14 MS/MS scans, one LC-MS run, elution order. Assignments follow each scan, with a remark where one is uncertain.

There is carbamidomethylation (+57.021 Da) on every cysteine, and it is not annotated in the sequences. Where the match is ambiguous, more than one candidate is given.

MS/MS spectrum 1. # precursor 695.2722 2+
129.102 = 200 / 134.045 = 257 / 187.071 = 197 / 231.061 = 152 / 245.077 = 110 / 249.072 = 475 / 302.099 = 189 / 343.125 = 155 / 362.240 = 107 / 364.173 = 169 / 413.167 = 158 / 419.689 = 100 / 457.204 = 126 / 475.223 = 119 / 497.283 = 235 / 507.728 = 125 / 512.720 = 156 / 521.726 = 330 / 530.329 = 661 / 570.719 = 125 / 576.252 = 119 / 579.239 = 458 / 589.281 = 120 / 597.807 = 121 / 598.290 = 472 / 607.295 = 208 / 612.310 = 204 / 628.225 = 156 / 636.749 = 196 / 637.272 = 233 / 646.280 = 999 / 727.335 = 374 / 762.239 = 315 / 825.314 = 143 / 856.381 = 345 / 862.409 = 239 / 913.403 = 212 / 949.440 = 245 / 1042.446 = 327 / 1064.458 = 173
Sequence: S(+79.97)ASDSGCDPASKK, 0.98
Fragment annotation: {"129.10": "y1-18", "343.13": "b4-98", "362.24": "y3", "475.22": "y9^2", "530.33": "y5", "576.25": "y11^2", "646.28": "precursor-98^2", "762.24": "b8-98", "862.41": "y8", "949.44": "y9", "1064.46": "y10"}

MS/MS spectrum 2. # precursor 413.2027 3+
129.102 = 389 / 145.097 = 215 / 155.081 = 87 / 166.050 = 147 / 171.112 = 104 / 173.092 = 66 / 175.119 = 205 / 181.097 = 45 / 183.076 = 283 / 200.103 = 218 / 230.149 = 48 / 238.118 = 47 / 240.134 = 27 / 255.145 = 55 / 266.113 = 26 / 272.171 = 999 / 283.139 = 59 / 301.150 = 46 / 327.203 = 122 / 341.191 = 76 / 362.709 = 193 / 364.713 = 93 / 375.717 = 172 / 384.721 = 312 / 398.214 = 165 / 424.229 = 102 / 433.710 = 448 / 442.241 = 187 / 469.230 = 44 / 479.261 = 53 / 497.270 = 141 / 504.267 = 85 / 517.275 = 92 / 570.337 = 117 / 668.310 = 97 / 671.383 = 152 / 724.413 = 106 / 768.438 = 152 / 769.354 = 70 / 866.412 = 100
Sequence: AQTAPTKTS(+79.97)PR, 0.95
Fragment annotation: {"145.10": "internal TA-28", "155.08": "internal TA-18", "173.09": "internal TA", "175.12": "y1", "183.08": "b2-17", "200.10": "b2", "230.15": "internal TK", "255.15": "y2-17", "272.17": "y2", "283.14": "b3-18", "301.15": "b3", "327.20": "internal PTK", "341.19": "y3-98", "384.72": "y7-98^2", "433.71": "y7^2", "442.24": "y4-98", "469.23": "y8^2", "570.34": "y5-98", "668.31": "y5", "671.38": "y6-98", "768.44": "y7-98", "769.35": "y6", "866.41": "y7"}

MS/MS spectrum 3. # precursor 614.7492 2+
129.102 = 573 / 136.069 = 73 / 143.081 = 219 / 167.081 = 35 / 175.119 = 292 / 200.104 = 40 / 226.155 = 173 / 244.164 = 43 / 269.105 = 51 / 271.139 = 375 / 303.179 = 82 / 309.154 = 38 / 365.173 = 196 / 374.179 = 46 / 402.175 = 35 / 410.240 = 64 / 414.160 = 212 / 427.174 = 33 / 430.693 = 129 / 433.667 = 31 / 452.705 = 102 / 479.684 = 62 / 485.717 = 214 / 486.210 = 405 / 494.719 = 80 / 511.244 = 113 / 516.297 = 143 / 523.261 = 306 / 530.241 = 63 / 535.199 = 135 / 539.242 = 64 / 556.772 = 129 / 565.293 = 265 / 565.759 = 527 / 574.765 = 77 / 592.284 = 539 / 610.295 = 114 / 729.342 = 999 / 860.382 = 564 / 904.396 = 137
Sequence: AAQMHS(+79.97)GYQR, 0.99
Fragment annotation: {"143.08": "b2", "175.12": "y1", "200.10": "internal AQ", "269.11": "internal MH", "271.14": "b3", "303.18": "y2", "365.17": "y6-98^2", "402.18": "b4", "414.16": "y6^2", "430.69": "y7-98^2", "479.68": "y7^2", "494.72": "y8-98^2", "511.24": "a5", "523.26": "y4", "530.24": "y9-98^2", "535.20": "y8-17^2", "539.24": "b5", "565.76": "precursor-98^2", "592.28": "y5-98", "729.34": "y6-98", "860.38": "y7-98"}

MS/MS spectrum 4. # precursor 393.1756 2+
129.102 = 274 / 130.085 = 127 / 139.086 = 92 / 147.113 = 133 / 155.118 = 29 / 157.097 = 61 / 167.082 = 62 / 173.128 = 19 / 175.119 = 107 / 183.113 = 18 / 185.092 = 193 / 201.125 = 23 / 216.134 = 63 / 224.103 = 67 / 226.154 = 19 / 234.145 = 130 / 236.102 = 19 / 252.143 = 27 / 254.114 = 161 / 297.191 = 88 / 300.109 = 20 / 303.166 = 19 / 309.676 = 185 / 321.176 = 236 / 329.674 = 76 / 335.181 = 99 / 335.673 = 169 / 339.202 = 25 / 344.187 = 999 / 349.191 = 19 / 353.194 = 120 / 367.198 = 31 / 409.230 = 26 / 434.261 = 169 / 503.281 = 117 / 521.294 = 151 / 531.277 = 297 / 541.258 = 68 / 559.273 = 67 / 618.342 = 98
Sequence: S(+79.97)PSLSSK, 0.99
Fragment annotation: {"129.10": "y1-18", "130.09": "y1-17", "147.11": "y1", "157.10": "internal PS-28", "167.08": "b2-98", "173.13": "internal SL-28", "183.11": "internal SL-18", "185.09": "internal PS", "201.13": "internal SL", "216.13": "y2-18", "234.15": "y2", "252.14": "y5-18^2", "254.11": "b3-98", "303.17": "y3-18", "309.68": "y6^2", "321.18": "y3", "344.19": "precursor-98^2", "367.20": "b4-98", "434.26": "y4", "503.28": "y5-18", "521.29": "y5", "541.26": "b6-98", "618.34": "y6"}

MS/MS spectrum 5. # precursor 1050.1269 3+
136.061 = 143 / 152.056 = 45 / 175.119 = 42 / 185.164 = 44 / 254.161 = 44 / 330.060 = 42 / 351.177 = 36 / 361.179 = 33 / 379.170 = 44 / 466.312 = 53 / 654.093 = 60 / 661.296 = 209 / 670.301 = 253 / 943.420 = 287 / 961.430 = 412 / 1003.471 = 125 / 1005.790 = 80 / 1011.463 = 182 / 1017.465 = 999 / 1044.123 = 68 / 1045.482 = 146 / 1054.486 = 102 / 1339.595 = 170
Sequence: LVPRPGS(+79.97)GSSSGSSNSGSQPGSHPGSQSGSGER, 0.05; or LVPRPGSGS(+79.97)SSGSSNSGSQPGSHPGSQSGSGER, 0.05; or LVPRPGSGSS(+79.97)SGSSNSGSQPGSHPGSQSGSGER, 0.05; or LVPRPGSGSSS(+79.97)GSSNSGSQPGSHPGSQSGSGER, 0.05
The doubt is over which residue is modified.
Fragment annotation for the first candidate: {"175.12": "y1", "185.16": "a2", "254.16": "internal PR", "361.18": "y3", "379.17": "internal PGSH", "466.31": "b4", "661.30": "y14-18^2", "670.30": "y14^2", "943.42": "y10-18", "961.43": "y10", "1017.47": "precursor-98^3", "1044.12": "precursor-18^3", "1045.48": "b23-98^2", "1339.60": "y14"}

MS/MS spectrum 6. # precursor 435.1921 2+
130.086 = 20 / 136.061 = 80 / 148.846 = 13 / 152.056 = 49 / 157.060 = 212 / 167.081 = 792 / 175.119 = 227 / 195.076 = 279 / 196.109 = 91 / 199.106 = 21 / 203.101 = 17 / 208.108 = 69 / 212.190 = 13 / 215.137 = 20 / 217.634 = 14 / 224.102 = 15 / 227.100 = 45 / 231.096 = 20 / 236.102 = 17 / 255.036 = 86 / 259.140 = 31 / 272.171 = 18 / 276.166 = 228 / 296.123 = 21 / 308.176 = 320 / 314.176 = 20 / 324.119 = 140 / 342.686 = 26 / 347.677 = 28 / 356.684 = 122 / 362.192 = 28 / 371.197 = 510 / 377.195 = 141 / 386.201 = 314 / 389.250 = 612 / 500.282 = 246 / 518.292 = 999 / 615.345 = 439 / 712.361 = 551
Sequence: SS(+79.97)PELTR, 0.95
Fragment annotation: {"157.06": "b2-98", "175.12": "y1", "199.11": "internal PE-28", "215.14": "internal LT", "227.10": "internal PE", "255.04": "b2", "259.14": "y2-17", "276.17": "y2", "308.18": "y5^2", "342.69": "y6-98^2", "386.20": "precursor-98^2", "389.25": "y3", "500.28": "y4-18", "518.29": "y4", "615.35": "y5"}

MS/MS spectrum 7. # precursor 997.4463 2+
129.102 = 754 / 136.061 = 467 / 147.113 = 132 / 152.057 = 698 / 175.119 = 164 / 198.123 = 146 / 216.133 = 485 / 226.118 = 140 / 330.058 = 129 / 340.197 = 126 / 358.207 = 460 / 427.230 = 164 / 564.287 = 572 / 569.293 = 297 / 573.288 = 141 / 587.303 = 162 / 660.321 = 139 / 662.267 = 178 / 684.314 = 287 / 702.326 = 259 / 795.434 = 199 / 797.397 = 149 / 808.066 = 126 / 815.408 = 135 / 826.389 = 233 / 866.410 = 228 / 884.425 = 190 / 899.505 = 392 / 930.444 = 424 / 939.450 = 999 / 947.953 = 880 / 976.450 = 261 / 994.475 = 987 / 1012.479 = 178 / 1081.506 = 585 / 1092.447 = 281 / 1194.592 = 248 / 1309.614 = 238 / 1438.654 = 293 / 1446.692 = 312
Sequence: ELSKEDLSPAFDHS(+79.97)PNK, 0.99
Fragment annotation: {"129.10": "y1-18", "147.11": "y1", "198.12": "internal SK-18", "216.13": "internal SK", "340.20": "y3-18", "358.21": "y3", "427.23": "y4-98", "564.29": "y5-98", "569.29": "b5-18", "587.30": "b5", "662.27": "y5", "684.31": "b6-18", "702.33": "b6", "797.40": "b7-18", "815.41": "b7", "826.39": "y7-98", "884.43": "b8-18", "994.48": "y9-98", "1081.51": "y10-98", "1092.45": "y9", "1194.59": "y11-98", "1309.61": "y12-98", "1438.65": "y13-98"}

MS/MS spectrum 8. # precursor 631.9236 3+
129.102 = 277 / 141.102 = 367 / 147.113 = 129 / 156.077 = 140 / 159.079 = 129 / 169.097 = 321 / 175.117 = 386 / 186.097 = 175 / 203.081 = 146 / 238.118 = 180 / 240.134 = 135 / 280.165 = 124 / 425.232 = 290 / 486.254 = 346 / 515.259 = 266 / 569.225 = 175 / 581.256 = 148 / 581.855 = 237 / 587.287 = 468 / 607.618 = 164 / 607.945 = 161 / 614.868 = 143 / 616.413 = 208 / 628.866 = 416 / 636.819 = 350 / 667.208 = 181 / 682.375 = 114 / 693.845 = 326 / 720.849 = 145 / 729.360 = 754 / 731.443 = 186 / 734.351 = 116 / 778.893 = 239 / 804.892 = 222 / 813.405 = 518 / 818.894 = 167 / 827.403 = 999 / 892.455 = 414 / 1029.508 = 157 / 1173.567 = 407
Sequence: (+42.01)-ADS(+79.97)RDPASDQMQHWK, 0.60
Fragment annotation: {"129.10": "y1-18", "147.11": "y1", "569.23": "b5-98", "667.21": "b5", "729.36": "y5"}

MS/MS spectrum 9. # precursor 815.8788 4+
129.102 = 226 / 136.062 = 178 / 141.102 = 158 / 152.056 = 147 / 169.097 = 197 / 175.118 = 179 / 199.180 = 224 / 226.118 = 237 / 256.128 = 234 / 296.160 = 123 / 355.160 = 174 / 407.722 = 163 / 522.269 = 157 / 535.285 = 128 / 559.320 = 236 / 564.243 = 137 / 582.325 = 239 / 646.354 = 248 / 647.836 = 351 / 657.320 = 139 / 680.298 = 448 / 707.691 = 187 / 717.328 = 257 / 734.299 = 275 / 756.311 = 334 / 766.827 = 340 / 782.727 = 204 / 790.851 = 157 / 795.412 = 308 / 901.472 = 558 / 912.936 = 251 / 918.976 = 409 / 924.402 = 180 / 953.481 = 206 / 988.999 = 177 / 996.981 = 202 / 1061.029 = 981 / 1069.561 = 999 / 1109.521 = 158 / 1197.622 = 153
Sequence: KAS(+79.97)VVDPSTESSPAPQEGSEQPASPASPLSSR, 0.90
Fragment annotation: {"175.12": "y1", "256.13": "internal SPA", "355.16": "internal PQE", "407.72": "y8^2", "535.29": "y11^2", "559.32": "y5", "582.33": "b6-98", "646.35": "y6", "680.30": "b6", "901.47": "y9", "912.94": "y18^2", "924.40": "b18^2", "996.98": "y20^2", "1069.56": "y11", "1197.62": "y12"}

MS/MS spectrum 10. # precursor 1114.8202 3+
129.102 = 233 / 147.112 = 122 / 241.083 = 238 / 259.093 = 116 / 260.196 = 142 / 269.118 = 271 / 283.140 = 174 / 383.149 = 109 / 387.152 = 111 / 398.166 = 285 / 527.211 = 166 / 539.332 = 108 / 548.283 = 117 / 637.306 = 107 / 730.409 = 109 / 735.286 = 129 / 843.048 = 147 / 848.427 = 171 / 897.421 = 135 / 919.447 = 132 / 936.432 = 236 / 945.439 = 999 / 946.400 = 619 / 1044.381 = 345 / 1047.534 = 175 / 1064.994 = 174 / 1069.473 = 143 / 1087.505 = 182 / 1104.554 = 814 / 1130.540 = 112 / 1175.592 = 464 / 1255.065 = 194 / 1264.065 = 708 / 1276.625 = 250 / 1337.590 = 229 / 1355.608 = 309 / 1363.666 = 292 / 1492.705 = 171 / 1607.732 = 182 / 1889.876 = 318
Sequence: AAGS(+79.97)PSSSDQDEKLPGQDESTAGTSEQNDILK, 0.60; or AAGSPSSS(+79.97)DQDEKLPGQDESTAGTSEQNDILK, 0.10; or AAGSPSS(+79.97)SDQDEKLPGQDESTAGTSEQNDILK, 0.10; or AAGSPS(+79.97)SSDQDEKLPGQDESTAGTSEQNDILK, 0.05
The doubt is over which residue is modified.
Fragment annotation for the first candidate: {"129.10": "y1-18", "147.11": "y1", "260.20": "y2", "283.14": "internal PGQ", "398.17": "internal PGQD", "527.21": "internal PGQDE", "730.41": "y6", "936.43": "y18-18^2", "945.44": "y18^2", "1047.53": "y9", "1104.55": "y10", "1130.54": "y21^2", "1175.59": "y11", "1276.63": "y12", "1355.61": "b14-98", "1363.67": "y13", "1492.71": "y14", "1607.73": "y15", "1889.88": "y18"}

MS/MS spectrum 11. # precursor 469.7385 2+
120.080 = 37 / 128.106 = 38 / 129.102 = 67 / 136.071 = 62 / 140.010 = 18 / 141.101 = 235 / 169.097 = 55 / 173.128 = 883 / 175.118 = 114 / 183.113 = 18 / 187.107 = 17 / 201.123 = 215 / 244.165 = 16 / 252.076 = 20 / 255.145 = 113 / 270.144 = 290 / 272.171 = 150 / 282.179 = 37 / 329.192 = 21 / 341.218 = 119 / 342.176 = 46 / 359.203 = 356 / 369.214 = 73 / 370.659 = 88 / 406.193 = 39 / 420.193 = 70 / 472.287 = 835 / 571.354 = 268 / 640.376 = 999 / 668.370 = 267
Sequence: SLS(+79.97)VLSPR, 0.99
Fragment annotation: {"173.13": "a2", "175.12": "y1", "183.11": "b2-18", "201.12": "b2", "255.15": "y2-17", "270.14": "b3-98", "272.17": "y2", "342.18": "y3-17", "359.20": "y3", "369.21": "b4-98", "472.29": "y4", "571.35": "y5", "640.38": "y6-98"}

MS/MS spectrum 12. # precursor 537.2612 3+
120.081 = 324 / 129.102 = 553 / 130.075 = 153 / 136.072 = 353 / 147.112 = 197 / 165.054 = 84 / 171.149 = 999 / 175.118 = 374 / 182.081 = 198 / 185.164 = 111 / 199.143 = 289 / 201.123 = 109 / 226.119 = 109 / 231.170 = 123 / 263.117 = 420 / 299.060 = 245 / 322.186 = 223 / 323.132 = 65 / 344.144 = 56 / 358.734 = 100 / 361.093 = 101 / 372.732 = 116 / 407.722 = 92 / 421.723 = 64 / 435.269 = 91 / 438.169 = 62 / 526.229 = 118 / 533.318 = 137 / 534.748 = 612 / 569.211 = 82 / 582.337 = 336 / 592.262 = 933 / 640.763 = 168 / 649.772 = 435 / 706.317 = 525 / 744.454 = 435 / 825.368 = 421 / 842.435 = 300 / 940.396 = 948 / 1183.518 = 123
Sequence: VVLDDKDY(+79.97)FLFR, 0.99
Fragment annotation: {"120.08": "immonium F", "171.15": "a2", "175.12": "y1", "199.14": "b2", "322.19": "y2", "344.14": "internal LDD", "435.27": "y3", "526.23": "y7-17^2", "534.75": "y7^2", "582.34": "y4", "592.26": "y8^2", "640.76": "y9-18^2", "649.77": "y9^2", "706.32": "y10^2", "825.37": "y5", "940.40": "y6", "1183.52": "y8"}

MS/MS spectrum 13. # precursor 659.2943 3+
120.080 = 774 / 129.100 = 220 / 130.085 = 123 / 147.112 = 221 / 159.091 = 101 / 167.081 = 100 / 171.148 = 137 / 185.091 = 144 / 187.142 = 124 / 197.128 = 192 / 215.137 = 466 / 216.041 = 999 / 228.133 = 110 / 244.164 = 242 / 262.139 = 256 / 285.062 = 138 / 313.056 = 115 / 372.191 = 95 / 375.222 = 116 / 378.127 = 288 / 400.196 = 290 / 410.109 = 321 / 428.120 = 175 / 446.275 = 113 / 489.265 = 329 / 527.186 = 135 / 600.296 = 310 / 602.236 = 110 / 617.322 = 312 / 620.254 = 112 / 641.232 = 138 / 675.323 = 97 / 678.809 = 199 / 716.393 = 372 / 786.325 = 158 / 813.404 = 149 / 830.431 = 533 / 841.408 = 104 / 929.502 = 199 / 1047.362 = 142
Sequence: ELFDDPSY(+79.97)VNVQNLDK, 0.70; or ELFDDPS(+79.97)YVNVQNLDK, 0.30
The doubt is over which residue is modified.
Fragment annotation for the first candidate: {"120.08": "immonium F", "129.10": "y1-18", "130.09": "y1-17", "147.11": "y1", "167.08": "internal PS-18", "185.09": "internal PS", "215.14": "a2", "216.04": "immonium Y(ph)", "228.13": "internal VQ", "262.14": "y2", "372.19": "b3-18", "375.22": "y3", "378.13": "internal FDD", "410.11": "internal PSY(+79.97)-18", "428.12": "internal PSY(+79.97)", "489.27": "y4", "527.19": "internal PSY(+79.97)V", "600.30": "y5-17", "602.24": "b5-18", "617.32": "y5", "620.25": "b5", "641.23": "internal PSY(+79.97)VN", "678.81": "y11^2", "716.39": "y6", "786.33": "b7-18", "813.40": "y7-17", "830.43": "y7", "929.50": "y8", "1047.36": "b8"}

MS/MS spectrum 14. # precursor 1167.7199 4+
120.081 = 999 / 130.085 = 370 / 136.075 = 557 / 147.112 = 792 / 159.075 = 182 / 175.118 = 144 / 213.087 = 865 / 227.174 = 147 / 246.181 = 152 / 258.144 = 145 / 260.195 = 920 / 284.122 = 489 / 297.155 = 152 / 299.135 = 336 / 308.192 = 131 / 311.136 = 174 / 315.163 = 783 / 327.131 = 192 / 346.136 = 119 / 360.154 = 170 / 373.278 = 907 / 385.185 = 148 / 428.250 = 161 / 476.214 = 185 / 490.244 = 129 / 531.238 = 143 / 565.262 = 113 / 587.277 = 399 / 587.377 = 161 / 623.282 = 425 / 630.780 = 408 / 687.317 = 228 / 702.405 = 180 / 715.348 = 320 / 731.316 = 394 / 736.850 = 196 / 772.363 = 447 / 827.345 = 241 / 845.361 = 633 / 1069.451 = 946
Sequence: SAVDGTAENPFLDNPDAFYYFPDSGFFCEENS(+79.97)S(+79.97)DDDVILK, 0.35; or SAVDGTAENPFLDNPDAFYYFPDS(+79.97)GFFCEENSS(+79.97)DDDVILK, 0.20; or SAVDGTAENPFLDNPDAFYYFPDS(+79.97)GFFCEENS(+79.97)SDDDVILK, 0.10; or SAVDGTAENPFLDNPDAFY(+79.97)YFPDSGFFCEENSS(+79.97)DDDVILK, 0.10
The doubt is over which residue is modified.
Fragment annotation for the first candidate: {"120.08": "immonium F", "130.09": "y1-17", "136.08": "immonium Y", "147.11": "y1", "159.08": "b2", "213.09": "internal PD", "227.17": "internal IL", "258.14": "b3", "260.20": "y2", "284.12": "internal PDA", "299.14": "internal YY-28", "311.14": "internal FY", "327.13": "internal YY", "360.15": "internal FPD", "373.28": "y3", "531.24": "b6", "587.28": "internal PFLDN", "587.38": "y5", "702.41": "y6", "731.32": "b8", "827.35": "b9-18", "845.36": "b9"}

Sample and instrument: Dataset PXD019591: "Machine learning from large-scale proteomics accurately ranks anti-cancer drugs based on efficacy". The analysed material came from Homo sapiens. Sample details: material: cancer cell line. Enzymatic digestion was performed using trypsin. The mass spectrometer was Q Exactive Plus.